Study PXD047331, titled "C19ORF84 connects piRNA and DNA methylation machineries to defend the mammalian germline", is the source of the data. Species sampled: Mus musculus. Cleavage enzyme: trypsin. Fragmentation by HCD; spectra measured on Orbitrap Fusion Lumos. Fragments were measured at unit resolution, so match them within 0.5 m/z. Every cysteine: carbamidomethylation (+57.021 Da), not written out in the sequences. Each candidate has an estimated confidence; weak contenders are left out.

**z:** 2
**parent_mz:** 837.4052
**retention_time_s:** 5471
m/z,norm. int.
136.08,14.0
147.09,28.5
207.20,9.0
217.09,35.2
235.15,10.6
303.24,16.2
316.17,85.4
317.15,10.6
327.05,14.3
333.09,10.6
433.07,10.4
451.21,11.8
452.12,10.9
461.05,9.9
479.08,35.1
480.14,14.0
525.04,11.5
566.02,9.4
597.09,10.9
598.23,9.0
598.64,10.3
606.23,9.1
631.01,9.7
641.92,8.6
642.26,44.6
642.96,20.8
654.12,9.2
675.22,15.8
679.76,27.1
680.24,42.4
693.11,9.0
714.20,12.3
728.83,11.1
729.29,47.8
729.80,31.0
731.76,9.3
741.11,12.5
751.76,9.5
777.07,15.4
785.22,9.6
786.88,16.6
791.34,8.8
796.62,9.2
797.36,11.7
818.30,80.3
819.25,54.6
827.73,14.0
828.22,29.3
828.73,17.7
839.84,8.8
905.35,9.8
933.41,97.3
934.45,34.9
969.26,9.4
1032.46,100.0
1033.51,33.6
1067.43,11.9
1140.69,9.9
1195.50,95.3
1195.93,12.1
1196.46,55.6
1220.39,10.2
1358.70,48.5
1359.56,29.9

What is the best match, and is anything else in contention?
TDVYYVDGTEVERK - confident

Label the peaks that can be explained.
147.09 (y1) | 303.24 (y2) | 818.30 (y7) | 933.41 (y8) | 1032.46 (y9) | 1195.50 (y10) | 1358.70 (y11) | 680.24 (y11 2+) | 729.29 (y12 2+) | 786.88 (y13 2+) | 217.09 (b2) | 316.17 (b3) | 479.08 (b4) | 642.26 (b5) | 451.21 (a4) | 136.08 (immonium Y) | 480.14 (b4 isotope) | 819.25 (y7 isotope) | 934.45 (y8 isotope) | 1033.51 (y9 isotope) | 1359.56 (y11 isotope)

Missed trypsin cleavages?
Total missed: 1 (after R13).

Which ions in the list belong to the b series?
b2, b3, b4 and b5.

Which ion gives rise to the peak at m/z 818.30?
Peak m/z 818.30 -> y7: the last 7 residues (GTEVERK), charge 1+.

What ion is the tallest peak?
That's y9 at m/z 1032.46, in other words the last 9 residues (VDGTEVERK), charge 1+.